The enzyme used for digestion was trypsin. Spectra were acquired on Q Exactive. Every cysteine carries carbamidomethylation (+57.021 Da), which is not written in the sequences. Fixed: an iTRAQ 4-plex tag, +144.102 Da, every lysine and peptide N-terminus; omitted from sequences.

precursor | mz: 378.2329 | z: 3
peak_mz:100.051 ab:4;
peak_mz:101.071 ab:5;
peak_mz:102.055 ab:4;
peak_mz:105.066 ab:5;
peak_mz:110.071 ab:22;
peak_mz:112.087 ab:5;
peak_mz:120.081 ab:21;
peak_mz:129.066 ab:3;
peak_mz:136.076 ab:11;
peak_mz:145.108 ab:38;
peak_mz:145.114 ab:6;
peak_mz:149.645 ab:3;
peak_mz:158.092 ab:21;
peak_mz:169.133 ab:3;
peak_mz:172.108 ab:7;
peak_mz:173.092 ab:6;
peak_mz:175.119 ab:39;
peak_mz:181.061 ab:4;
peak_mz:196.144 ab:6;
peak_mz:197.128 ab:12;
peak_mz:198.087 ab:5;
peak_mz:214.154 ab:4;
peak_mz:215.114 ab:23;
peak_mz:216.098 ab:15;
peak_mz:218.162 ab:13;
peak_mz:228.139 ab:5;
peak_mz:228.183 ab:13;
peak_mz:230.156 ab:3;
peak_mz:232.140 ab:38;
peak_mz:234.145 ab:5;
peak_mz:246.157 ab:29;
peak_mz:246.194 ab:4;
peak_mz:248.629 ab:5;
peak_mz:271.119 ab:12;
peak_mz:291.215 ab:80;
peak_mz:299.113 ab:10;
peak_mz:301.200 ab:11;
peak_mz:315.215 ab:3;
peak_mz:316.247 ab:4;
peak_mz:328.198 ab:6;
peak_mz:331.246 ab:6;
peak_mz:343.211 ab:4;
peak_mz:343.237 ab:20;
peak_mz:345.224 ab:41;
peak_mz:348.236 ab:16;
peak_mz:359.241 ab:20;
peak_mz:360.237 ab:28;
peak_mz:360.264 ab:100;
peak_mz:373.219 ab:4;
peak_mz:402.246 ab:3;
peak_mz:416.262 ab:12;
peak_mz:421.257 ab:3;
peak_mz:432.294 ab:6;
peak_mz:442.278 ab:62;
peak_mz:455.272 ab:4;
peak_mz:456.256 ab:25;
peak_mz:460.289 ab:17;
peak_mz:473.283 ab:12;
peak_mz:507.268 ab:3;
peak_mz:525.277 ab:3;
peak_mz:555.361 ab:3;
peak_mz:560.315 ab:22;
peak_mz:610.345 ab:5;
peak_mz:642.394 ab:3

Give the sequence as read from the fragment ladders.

Precursor m/z 378.2329 at 3+ works out to 1131.677 Da neutral mass.

Beginning at water plus a proton (19.018), read the y ions from the C-terminus:
y1 175.119: +156.101 = R
y2 232.140: +57.021 = G
y3 345.224: +113.084 = L/I
y4 473.283: +128.059 = Q
y5 560.315: +87.032 = S
Going from the last y ion to the whole peptide (MH+): 572.37 = an unread stretch

b-ion ladder, read starting at the N-terminus, from a single proton (1.007):
b1 246.157: +245.150 = T with the terminal +144.10
b2 359.241: +113.084 = L/I
b3 460.289: +101.048 = T

Across the two ladders, b 460.289 to the complement of y 560.315: 113.09 = L/I

For the matched peptide, TLTLSQIGR, the calculated mass is 1131.673 Da. Caveat: nothing in these steps tells L from I.

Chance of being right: 0.99
Fragment ions:
101.07  Q immonium
112.09  R-NH3 immonium
145.11  tag ion
158.09  y1-NH3
175.12  y1
198.09  int(SQ-H2O)
215.11  y2-NH3
216.10  int(SQ)
218.16  a1
232.14  y2
246.16  b1
328.20  y3-NH3
331.25  a2
345.22  y3
359.24  b2
432.29  a3
442.28  b3-H2O
455.27  y4-H2O
456.26  y4-NH3
460.29  b3
473.28  y4
555.36  b4-H2O
560.32  y5
642.39  b5-H2O